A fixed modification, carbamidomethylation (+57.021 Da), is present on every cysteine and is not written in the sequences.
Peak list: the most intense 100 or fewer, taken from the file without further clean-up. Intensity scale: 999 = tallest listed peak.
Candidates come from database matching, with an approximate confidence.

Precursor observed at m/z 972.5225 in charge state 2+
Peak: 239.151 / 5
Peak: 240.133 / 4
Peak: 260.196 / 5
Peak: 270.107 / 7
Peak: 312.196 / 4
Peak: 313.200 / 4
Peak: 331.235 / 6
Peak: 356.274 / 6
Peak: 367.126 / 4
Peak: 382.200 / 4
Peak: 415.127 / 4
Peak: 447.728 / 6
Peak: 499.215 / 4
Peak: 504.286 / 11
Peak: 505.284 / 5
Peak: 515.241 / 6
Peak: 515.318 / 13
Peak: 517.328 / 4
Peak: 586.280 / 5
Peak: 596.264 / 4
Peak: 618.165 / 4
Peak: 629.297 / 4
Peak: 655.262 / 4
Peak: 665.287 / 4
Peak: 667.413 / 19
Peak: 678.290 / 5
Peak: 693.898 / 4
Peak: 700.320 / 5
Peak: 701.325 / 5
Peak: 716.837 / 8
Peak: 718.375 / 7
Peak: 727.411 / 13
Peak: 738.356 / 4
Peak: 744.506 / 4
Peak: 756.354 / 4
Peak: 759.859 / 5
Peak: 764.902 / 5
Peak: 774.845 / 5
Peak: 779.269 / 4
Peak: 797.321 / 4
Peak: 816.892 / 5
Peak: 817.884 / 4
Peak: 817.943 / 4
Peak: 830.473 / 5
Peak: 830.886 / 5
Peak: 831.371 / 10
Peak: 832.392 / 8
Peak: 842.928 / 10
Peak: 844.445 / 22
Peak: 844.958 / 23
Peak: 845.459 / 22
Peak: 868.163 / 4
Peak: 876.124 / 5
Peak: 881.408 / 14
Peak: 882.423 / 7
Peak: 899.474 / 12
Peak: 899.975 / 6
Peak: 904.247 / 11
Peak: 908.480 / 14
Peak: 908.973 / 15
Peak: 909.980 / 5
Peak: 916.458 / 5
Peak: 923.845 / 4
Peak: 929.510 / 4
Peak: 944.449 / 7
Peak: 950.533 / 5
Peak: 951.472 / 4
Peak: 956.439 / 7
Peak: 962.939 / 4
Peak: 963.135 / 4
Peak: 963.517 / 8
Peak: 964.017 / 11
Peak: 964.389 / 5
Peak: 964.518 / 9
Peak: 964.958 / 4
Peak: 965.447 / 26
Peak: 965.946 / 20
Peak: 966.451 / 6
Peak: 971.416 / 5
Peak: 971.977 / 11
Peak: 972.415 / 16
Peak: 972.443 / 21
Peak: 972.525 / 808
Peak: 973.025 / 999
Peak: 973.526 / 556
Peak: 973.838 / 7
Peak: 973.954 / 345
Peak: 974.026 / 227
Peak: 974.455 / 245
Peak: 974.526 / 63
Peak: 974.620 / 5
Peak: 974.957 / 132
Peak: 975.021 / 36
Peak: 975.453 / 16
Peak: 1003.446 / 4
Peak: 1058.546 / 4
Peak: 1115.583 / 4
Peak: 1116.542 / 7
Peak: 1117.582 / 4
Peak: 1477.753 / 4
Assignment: KQPITVYGETTPNPSALK 99%
Modified residues: none | Error: -3.1 ppm | Neutral mass: 1943.030 Da | Order not shown by the fragments: P3-I4, T5-V6, G8-T10, T11-N13, P14-S15
What each peak is: {"973.025": "precursor++ iso1", "972.525": "precursor++", "973.526": "precursor++ iso2", "974.026": "precursor++ iso3", "844.445": "y16++", "667.413": "b6", "908.480": "y17++", "515.318": "y5", "899.474": "b17++", "964.017": "precursor-NH3++", "842.928": "b16++", "964.518": "precursor-NH3++ iso1", "963.517": "precursor-H2O++", "899.975": "b17++ iso1", "331.235": "y3", "830.473": "b7", "239.151": "b2-H2O", "260.196": "y2", "240.133": "b2-NH3", "1477.753": "y14", "1117.582": "b10"}

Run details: The material is from Flavobacterium sp. F52. Sample conditions: material: whole cells; medium: minimal A medium with glucose. The enzyme used for digestion was trypsin. Instrument | Orbitrap Fusion.